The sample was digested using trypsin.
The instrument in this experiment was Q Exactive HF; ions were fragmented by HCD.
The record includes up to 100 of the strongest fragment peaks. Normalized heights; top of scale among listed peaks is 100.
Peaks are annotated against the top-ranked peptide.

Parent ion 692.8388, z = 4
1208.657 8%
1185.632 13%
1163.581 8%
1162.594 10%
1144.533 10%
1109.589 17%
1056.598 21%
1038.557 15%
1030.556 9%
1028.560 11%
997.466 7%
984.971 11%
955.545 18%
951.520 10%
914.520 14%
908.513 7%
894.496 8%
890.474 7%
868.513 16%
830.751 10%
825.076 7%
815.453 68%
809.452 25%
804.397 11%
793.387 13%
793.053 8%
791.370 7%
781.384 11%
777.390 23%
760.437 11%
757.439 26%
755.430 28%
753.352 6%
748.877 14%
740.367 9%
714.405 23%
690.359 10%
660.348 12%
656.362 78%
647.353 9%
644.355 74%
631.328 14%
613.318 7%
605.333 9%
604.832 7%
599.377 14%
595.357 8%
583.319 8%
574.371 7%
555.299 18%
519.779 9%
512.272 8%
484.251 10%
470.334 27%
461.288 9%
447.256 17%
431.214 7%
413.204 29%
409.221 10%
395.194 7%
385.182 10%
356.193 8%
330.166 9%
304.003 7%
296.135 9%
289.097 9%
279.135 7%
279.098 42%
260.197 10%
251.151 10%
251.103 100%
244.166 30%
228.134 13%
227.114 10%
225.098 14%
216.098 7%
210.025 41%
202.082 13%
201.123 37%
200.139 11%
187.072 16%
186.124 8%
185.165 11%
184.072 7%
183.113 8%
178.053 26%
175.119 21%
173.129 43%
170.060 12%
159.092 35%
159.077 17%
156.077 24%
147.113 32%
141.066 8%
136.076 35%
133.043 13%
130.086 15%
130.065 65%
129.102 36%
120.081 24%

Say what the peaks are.
175.119 [y(1)] | 644.355 [y(5)] | 757.439 [y(6)] | 894.496 [y(7)] | 951.520 [y(8)] | 1038.557 [y(9)] | 519.779 [y(9)^2] | 1109.589 [y(10)] | 555.299 [y(10)^2] | 1208.657 [y(11)] | 604.832 [y(11)^2] | 748.877 [y(13)^2] | 984.971 [y(17)^2] | 740.367 [y(19)^3] | 793.053 [y(21)^3] | 830.751 [y(22)^3] | 279.098 [b(2)] | 1144.533 [b(10)] | 660.348 [y(12)-NH3^2] | 804.397 [y(14)-NH3^2] | 997.466 [b(9)-H2O] | 251.103 [a(2)] | 216.098 [internal ASG] | 296.135 [internal GTH] | 409.221 [internal IGTH] | 133.043 [Imm-C(cam)] | 136.076 [Imm-Y] | 605.333 [y(11)^2 13C] | 793.387 [y(21)^3 13C]

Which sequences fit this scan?
* DYIGTHLSQEQC[Carbamidomethyl]QVASGHLPC[Carbamidomethyl]IVR, 0.99
Probably co-isolated: SLETSLVPLSDPK (2+, m/z 693.38): 147.113 [y(1)] | 201.123 [b(2)] | 244.166 [y(2)] | 330.166 [b(3)] | 431.214 [b(4)] | 631.328 [b(6)] | 656.362 [y(6)] | 755.430 [y(7)] | 868.513 [y(8)] | 955.545 [y(9)] | 1056.598 [y(10)] | 1185.632 [y(11)]